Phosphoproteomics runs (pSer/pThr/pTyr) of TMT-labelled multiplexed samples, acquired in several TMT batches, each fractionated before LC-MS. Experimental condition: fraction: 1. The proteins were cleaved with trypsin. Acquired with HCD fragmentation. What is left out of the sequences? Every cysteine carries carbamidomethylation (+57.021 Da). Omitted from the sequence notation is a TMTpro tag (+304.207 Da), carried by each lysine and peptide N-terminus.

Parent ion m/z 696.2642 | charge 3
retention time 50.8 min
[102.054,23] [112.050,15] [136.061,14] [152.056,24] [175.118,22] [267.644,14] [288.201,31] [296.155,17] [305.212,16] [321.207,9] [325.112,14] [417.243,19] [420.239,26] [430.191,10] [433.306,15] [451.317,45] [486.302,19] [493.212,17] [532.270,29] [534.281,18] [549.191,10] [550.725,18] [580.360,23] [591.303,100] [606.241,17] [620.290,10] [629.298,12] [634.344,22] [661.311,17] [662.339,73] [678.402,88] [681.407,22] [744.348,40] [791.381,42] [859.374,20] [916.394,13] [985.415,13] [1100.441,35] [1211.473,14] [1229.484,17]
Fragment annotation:
imm(E) 102.054
y1 175.118
y2 288.201
tag ion 305.212
y3 417.243
b1 420.239
y7-98^2 430.191
y4 532.270
b2 534.281
b3 591.303
a4 634.344
y5 661.311
b4 662.339
y6-98 744.348
b5 791.381
y7-98 859.374
y8-98 916.394
Rank 1: DNGAEDS(+79.97)GDT(+79.97)EDELR
Estimated probability: 95%
Modified residues: phosphorylation on S7 and phosphorylation on T10
Precursor error: -1.4 ppm
Explained intensity: 52%
Bonds covered: 10 of 14
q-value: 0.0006